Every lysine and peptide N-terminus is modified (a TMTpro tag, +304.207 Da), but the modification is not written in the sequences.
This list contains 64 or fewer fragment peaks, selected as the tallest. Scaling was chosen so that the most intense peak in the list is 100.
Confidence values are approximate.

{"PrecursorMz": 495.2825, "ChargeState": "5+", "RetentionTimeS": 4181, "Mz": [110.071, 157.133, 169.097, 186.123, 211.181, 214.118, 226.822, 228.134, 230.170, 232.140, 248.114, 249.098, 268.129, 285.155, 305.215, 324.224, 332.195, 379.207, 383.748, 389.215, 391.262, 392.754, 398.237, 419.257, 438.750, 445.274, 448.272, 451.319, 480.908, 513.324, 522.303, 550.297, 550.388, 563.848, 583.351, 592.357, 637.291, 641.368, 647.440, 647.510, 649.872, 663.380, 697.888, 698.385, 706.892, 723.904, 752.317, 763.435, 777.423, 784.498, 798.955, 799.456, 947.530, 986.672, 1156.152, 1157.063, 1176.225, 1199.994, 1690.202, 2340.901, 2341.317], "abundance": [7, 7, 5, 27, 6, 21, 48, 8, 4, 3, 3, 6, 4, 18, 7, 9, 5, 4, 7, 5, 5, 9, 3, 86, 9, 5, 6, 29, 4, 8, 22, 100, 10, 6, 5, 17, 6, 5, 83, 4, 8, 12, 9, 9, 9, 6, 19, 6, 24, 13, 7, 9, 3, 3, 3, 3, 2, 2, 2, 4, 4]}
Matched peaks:
ion	m/z
y1+	451.319
y2+	550.388
y3+	647.440
y3++	324.224
y4+	784.498
y4++	392.754
y6++	513.324
y7++	563.848
y8++	592.357
y9++	649.872
y10++	706.892
y11++	763.435
y12++	798.955
b1+	419.257
b2+	550.297
b3+	663.380
b4+	777.423
b6+	947.530
y5-NH3++	448.272
y8-H2O++	583.351
y10-H2O++	697.888
y10-NH3++	698.385
a1+	391.262
a2+	522.303
internal NV-CO	186.123
internal NV	214.118
internal IN	228.134
internal NVA	285.155
internal LQH	379.207
internal INVA	398.237
Imm-H	110.071
tag ion	305.215
y12++ isotope	799.456
First choice: NMINVALNN(+0.98)GTLQHPVK
ID confidence: confident, 98%
Chemical formula: C96[13C]14H184N26[15N]4O31S | Calculated mass: 2471.3816 Da | Precursor mass error: -2.2 ppm | Explained intensity: 76% | Residues whose order the peaks leave open: L12-Q13

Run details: The digestion used trypsin. The measurements were made on Orbitrap Fusion Lumos.